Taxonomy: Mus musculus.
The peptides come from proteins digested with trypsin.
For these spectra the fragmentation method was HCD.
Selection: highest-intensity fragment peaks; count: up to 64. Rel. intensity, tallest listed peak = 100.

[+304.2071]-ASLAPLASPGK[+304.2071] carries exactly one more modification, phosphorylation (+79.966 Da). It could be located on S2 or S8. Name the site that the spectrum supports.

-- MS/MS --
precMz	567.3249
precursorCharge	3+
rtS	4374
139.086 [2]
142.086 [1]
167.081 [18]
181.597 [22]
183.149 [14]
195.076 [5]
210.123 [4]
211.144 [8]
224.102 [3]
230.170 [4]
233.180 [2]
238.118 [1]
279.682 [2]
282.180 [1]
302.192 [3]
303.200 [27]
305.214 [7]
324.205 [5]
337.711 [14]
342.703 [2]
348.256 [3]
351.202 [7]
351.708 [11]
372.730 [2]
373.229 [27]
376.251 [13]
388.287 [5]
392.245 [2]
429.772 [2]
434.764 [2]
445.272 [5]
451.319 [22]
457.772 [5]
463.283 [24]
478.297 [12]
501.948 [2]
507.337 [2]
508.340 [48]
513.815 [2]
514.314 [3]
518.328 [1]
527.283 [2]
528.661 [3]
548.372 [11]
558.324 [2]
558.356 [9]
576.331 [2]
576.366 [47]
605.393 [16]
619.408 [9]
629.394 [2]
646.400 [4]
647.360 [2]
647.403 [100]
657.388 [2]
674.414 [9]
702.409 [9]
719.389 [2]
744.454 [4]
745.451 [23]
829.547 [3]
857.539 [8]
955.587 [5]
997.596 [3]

The location is S8: [+304.2071]-ASLAPLAS[+79.9663]PGK[+304.2071]. ion(s): b2 at 463.283, b3 at 576.366 and b4 at 647.403 | fits: S8 | does not fit: S2.

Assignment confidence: very strong, 99%
Peak labels: 451.319 is y1; 508.340 is y2; 605.393 is y3; 303.200 is y3 2+; 527.283 is y7 2+; 376.251 is b1; 463.283 is b2; 576.366 is b3; 647.403 is b4; 744.454 is b5; 857.539 is b6; 674.414 is y4-H3PO4; 337.711 is y4-H3PO4 2+; 745.451 is y5-H3PO4; 373.229 is y5-H3PO4 2+; 429.772 is y6-H3PO4 2+; 955.587 is y7-H3PO4; 478.297 is y7-H3PO4 2+; 513.815 is y8-H3PO4 2+; 445.272 is b2-H2O; 558.356 is b3-H2O; 629.394 is b4-H2O; 997.596 is b8-H3PO4; 348.256 is a1; 548.372 is a3; 619.408 is a4; 829.547 is a6; 183.149 is internal PL-CO; 211.144 is internal PL; 282.180 is internal LAP; 305.214 is intact tag